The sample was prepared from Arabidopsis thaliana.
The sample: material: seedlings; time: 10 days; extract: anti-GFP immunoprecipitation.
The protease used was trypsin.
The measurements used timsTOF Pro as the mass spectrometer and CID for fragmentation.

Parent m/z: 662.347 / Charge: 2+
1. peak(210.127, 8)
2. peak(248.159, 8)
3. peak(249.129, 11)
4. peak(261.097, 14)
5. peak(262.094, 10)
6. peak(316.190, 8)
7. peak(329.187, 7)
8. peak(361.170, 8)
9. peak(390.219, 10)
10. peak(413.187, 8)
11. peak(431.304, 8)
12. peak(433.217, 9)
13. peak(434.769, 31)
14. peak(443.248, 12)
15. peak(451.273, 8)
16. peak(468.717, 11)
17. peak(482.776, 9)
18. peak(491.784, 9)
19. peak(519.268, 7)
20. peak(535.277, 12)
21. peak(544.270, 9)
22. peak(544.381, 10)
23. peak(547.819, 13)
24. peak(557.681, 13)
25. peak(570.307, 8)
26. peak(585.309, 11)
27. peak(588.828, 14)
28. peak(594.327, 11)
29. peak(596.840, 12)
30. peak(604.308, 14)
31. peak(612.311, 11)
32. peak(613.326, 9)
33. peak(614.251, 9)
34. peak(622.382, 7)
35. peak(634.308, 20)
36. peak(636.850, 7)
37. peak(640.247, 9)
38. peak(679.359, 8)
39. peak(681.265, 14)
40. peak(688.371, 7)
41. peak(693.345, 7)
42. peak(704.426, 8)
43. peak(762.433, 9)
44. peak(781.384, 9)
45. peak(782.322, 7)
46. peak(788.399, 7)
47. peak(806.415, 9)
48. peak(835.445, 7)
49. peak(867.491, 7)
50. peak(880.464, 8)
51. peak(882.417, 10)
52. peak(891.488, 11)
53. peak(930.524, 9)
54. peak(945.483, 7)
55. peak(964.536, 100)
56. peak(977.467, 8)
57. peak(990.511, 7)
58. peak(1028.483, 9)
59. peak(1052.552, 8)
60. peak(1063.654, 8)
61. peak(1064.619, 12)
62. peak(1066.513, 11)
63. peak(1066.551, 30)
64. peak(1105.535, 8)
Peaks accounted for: 431.304 y4, 544.381 y5 +I, 704.426 y6 +C(cam), 867.491 y7 +Y, 964.536 y8 +P, 482.776 y8++, 596.840 y10++ +EV, 261.097 b2 +ME
Best candidate: MEVPYC(cam)IVKGK [very strong, 99%]
PTMs: carbamidomethylation on C6; Calculated monoisotopic mass: 1322.6727 Da; Matched intensity: 23%; Observed mass: 1322.679 Da; Order not fixed by the main ion series: V8-K11